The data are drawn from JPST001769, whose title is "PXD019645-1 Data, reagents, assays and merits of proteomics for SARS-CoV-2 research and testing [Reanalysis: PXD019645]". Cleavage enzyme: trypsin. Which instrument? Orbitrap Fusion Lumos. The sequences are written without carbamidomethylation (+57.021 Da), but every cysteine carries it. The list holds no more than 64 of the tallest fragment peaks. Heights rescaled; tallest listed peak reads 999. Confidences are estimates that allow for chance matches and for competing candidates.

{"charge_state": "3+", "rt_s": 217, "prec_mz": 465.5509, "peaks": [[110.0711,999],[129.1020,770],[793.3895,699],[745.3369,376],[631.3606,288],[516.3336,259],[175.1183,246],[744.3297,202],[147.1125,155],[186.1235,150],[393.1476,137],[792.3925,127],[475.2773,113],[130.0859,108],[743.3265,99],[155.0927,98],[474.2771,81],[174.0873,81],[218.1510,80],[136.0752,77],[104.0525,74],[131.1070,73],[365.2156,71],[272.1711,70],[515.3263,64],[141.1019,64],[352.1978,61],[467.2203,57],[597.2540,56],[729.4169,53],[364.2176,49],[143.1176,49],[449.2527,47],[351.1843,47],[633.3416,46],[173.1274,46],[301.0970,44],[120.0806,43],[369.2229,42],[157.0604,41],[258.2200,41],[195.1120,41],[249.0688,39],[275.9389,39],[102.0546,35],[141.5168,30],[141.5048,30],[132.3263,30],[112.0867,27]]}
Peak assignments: nothing assigned
Best candidate: no confident match
Observed mass: 1393.631 Da